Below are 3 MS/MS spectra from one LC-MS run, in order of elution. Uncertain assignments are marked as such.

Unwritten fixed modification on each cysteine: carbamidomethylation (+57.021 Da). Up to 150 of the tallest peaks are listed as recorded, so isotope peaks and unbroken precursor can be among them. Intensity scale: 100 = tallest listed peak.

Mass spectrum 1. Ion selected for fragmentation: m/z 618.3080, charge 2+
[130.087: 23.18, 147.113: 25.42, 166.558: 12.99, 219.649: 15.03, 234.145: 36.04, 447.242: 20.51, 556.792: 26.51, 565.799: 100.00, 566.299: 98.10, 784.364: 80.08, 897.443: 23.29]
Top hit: (ac)-M(ox)TLHKDAFSK
Estimated confidence: fair
Fragment ions: y1-17 = 130.087, y1 = 147.113, y2 = 234.145, b6 = 784.364

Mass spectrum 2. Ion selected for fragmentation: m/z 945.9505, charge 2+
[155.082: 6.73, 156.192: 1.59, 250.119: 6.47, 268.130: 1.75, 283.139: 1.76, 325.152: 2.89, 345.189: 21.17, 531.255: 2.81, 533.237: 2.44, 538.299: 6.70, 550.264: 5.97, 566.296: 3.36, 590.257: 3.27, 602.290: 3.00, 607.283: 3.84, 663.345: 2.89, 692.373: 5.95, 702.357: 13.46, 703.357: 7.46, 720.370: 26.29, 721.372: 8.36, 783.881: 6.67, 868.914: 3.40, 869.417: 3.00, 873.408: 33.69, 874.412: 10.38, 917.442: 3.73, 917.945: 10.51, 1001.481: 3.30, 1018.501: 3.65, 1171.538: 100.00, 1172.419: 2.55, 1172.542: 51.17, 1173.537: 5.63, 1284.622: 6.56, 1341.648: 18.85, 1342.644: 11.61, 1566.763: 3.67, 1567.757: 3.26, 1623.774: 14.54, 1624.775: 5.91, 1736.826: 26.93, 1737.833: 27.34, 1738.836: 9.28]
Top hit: not identified

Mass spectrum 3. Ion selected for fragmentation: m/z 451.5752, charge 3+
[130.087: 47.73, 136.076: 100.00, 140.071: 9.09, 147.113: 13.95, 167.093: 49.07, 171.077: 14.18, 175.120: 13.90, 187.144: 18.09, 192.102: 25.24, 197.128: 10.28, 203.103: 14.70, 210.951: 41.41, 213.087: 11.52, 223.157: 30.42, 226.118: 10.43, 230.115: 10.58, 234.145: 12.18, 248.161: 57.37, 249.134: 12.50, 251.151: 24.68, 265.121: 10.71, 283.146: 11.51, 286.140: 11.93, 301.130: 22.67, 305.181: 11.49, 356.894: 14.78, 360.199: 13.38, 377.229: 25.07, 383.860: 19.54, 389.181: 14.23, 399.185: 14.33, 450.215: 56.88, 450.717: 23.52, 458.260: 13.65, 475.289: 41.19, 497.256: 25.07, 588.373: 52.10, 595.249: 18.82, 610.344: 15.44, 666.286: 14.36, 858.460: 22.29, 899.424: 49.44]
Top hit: not identified

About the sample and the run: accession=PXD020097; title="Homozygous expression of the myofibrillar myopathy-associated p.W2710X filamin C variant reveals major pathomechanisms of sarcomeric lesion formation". Source species: Mus musculus. Conditions of this sample: material: soleus muscle fiber sarcoplasm, laser-microdissected; extract: tryptic digest. Enzyme: trypsin. MS/MS acquired on Q Exactive.